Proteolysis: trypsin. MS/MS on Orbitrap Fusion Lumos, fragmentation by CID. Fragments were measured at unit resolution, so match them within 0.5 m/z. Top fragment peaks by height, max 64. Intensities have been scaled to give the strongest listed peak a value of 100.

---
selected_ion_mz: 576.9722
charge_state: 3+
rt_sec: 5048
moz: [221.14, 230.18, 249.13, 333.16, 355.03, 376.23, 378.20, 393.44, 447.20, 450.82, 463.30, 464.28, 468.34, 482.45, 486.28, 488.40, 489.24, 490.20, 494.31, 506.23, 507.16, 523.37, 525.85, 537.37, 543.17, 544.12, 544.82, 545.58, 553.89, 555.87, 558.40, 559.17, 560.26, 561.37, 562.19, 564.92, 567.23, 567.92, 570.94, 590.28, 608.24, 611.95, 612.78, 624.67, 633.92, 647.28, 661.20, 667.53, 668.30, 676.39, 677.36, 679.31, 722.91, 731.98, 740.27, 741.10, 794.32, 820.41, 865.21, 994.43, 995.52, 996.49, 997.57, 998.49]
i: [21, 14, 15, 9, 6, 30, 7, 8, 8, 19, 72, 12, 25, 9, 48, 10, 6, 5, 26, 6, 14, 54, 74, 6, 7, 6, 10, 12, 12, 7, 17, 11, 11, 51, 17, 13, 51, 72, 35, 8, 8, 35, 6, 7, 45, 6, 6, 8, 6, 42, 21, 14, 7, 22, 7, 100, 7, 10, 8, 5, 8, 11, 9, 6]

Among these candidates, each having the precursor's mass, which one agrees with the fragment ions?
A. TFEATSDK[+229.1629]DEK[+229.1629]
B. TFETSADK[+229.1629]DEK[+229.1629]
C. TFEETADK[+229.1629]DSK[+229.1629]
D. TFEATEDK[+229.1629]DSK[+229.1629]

It's C: TFEETADK[+229.1629]DSK[+229.1629].

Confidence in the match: 99%
Annotation:
221.14  a2
249.13  b2
376.23  y1
378.20  b3
463.30  y2
464.28  y2 iso1
468.34  y4++
494.31  y9+++
507.16  b4
525.85  y5++
561.37  y6++
567.23  b8-H2O++
570.94  precursor-H2O+++
590.28  b5-H2O
608.24  b5
611.95  y7++
633.92  b9++
661.20  b6-H2O
667.53  y8-H2O++
676.39  y8++
679.31  b6
731.98  y9-H2O++
741.10  y9++
794.32  b7